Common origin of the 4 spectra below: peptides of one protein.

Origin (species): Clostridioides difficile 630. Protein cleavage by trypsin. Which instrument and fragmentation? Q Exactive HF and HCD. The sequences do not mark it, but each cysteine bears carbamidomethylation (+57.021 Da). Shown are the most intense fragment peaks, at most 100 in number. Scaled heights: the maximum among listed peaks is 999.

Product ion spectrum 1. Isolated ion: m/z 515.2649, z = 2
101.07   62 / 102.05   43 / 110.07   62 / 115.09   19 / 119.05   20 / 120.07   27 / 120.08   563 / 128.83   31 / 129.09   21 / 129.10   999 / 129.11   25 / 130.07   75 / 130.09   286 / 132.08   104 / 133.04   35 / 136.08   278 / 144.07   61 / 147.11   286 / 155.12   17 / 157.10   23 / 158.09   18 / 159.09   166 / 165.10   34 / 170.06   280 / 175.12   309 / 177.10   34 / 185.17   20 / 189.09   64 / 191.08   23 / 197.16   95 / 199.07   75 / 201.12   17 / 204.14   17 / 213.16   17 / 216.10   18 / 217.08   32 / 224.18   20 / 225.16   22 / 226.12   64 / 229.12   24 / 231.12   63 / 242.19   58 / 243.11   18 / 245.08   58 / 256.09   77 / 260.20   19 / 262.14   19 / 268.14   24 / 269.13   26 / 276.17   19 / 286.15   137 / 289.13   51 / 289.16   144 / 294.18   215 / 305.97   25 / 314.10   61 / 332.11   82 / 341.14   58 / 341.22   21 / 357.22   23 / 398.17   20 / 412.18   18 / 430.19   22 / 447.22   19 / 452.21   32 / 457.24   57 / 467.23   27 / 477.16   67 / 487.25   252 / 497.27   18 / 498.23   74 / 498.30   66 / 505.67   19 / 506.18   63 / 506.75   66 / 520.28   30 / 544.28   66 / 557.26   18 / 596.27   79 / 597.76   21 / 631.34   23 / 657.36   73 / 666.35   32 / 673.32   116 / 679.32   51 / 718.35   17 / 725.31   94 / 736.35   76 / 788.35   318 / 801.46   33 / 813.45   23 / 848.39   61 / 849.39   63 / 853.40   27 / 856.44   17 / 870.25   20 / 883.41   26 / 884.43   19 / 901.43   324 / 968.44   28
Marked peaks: y1 at 147.11 | y2 at 294.18 | y3 at 457.24 | y4 at 544.28 | y5 at 673.32 | y6 at 788.35 | y7 at 901.43 | b2 at 242.19 | b6 at 736.35 | b7 at 883.41 | y1-H2O at 129.10 | y1-NH3 at 130.09 | y2-H2O at 276.17 | b2-H2O at 224.18 | b2-NH3 at 225.16 | b6-H2O at 718.35 | prec-NH3++ at 506.75 | int(DES-H2O) at 314.10 | int(DES) at 332.11 | int(SYF) at 398.17 | Imm-E at 102.05 | Imm-F at 120.08 | Imm-Y at 136.08
Best match: KLDESYFK
Confidence in the match: 0.99

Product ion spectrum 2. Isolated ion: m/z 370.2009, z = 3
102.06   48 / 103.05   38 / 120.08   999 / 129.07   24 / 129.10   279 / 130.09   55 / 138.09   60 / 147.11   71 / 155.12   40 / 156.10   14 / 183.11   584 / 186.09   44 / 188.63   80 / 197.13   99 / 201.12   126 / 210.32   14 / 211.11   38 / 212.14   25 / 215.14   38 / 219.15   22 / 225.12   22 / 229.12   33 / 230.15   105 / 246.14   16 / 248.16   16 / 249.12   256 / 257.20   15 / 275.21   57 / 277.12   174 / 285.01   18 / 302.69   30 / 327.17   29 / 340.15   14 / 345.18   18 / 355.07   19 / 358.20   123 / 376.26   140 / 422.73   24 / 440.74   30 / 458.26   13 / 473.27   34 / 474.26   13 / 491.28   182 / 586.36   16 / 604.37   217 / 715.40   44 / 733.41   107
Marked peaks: y1 at 147.11 | y2 at 275.21 | y3 at 376.26 | y3++ at 188.63 | y4 at 491.28 | y4++ at 246.14 | y5 at 604.37 | y5++ at 302.69 | y6 at 733.41 | y7++ at 440.74 | b2 at 229.12 | y1-H2O at 129.10 | y1-NH3 at 130.09 | y2-H2O at 257.20 | y4-H2O at 473.27 | y5-H2O at 586.36 | y6-H2O at 715.40 | y6-H2O++ at 358.20 | b2-H2O at 211.11 | a1 at 102.06 | a2 at 201.12 | int(TK-H2O) at 212.14 | int(TK) at 230.15 | int(FE-CO) at 249.12 | int(FE) at 277.12 | int(DTK-H2O) at 327.17 | int(DTK) at 345.18 | int(IDTK) at 458.26 | Imm-F at 120.08
Best match: EVFEIDTKK
Confidence in the match: 0.99

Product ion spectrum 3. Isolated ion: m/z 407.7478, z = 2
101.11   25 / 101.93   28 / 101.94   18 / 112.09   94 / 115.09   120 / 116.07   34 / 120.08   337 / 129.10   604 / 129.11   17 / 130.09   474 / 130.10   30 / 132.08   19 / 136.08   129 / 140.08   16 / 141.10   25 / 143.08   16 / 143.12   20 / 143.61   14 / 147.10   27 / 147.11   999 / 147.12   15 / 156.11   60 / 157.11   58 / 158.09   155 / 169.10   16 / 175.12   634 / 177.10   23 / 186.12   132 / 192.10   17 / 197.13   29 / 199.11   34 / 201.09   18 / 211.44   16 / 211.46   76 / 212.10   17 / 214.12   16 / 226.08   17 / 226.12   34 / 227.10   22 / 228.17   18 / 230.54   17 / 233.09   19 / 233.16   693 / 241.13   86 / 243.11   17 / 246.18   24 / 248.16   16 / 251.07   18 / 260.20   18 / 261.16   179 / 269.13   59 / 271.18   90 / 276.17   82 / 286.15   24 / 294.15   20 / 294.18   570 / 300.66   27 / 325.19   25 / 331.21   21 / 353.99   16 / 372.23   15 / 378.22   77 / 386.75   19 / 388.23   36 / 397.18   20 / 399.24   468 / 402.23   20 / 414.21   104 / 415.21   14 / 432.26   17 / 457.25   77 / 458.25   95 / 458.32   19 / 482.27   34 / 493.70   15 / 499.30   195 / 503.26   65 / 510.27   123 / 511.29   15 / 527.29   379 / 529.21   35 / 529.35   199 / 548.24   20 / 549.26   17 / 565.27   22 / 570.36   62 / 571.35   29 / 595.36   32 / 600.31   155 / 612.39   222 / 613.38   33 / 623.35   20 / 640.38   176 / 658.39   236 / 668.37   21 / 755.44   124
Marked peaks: y1 at 175.12 | y4 at 458.32 | y5 at 529.35 | y6 at 658.39 | b2 at 286.15 | b4 at 414.21 | b5 at 527.29 | b6 at 640.38 | y1-H2O at 157.11 | y1-NH3 at 158.09 | y2-NH3 at 271.18 | b2-NH3 at 269.13 | b4-NH3 at 397.18 | b5-NH3 at 510.27 | b6-NH3 at 623.35 | a1 at 129.11 | a5 at 499.30 | a6 at 612.39 | prec-NH3++ at 399.24 | Imm-R-NH3 at 112.09
Best match: REAGIIR
Confidence in the match: 0.99

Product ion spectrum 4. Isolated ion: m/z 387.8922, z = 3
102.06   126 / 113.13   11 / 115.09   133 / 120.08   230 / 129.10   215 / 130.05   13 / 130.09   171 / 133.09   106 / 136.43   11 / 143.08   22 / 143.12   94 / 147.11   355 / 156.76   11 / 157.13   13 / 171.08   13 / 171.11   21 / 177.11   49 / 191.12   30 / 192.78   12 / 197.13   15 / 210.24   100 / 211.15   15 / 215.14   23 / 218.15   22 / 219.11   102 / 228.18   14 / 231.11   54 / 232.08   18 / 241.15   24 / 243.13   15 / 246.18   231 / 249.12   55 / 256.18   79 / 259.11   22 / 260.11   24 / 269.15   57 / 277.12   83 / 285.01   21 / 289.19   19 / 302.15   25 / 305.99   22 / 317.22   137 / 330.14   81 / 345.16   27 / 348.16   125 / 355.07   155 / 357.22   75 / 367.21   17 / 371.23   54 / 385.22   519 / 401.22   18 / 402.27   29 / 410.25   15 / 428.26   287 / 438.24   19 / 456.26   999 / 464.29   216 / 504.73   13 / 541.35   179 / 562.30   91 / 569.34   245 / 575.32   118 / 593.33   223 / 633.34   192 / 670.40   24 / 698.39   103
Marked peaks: y1 at 147.11 | y2 at 246.18 | y3 at 317.22 | y4 at 464.29 | y5 at 593.33 | b2 at 256.18 | b3 at 385.22 | b4 at 456.26 | b5 at 569.34 | b6 at 698.39 | y1-H2O at 129.10 | y1-NH3 at 130.09 | y5-H2O at 575.32 | b2-NH3++ at 120.08 | b3-H2O at 367.21 | b4-H2O at 438.24 | a3 at 357.22 | a4 at 428.26 | a5 at 541.35 | int(AV-CO) at 143.12 | int(AV) at 171.11 | int(FA-CO) at 191.12 | int(IE-CO) at 215.14 | int(FA) at 219.11 | int(IE) at 243.13 | int(EF-CO) at 249.12 | int(EF-H2O) at 259.11 | int(EF) at 277.12 | int(EFA-H2O) at 330.14 | int(EFA) at 348.16 | Imm-E at 102.06
Best match: RVEAIEFAVK
Confidence in the match: 0.99

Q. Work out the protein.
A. Putative pyruvate, phosphate dikinase regulatory protein (CD630_24110, Q181Z6).

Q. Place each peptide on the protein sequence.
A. REAGIIR (109-115), KLDESYFK (116-123), RVEAIEFAVK (124-133), EVFEIDTKK (186-194).

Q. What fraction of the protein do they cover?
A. They cover 34 of 280 residues (12%).